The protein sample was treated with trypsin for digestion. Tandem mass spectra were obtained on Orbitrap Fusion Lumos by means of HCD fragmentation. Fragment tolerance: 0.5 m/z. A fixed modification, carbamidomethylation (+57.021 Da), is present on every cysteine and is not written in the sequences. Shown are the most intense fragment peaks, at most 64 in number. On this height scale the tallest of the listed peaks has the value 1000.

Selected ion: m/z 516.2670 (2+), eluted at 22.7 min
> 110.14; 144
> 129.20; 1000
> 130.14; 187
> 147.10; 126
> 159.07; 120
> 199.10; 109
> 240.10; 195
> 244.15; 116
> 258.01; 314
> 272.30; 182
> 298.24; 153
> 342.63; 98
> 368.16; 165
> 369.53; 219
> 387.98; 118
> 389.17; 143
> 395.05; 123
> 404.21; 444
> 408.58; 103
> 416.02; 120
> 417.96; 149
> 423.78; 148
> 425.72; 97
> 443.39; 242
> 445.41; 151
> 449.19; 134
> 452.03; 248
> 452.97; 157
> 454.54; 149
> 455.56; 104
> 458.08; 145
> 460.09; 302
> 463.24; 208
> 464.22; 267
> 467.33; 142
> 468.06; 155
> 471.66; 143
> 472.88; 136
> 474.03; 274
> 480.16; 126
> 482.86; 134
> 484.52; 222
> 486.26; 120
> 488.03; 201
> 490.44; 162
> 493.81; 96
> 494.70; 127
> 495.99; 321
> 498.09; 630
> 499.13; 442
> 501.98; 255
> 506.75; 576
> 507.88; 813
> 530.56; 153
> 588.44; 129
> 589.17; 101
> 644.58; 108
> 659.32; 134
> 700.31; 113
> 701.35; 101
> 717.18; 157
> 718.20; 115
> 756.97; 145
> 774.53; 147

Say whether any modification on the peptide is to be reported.
No, there is none to report.

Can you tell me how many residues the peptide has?
Residues: 8.

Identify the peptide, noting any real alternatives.
KWQEANQK
Match confidence: 99%

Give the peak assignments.
147.10 y1+ | 159.07 imm(W) | 389.17 y3+ | 460.09 y4+ | 589.17 y5+ | 717.18 y6+

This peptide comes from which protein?
Mitotic spindle assembly checkpoint protein MAD1 (Mad1l1, Q9WTX8), residues 200 to 207.

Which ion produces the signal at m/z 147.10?
The peak at m/z 147.10 is assigned to y1+, which represents the last residue (K), charge 1+.

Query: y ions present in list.
y1, y3, y4, y5 and y6.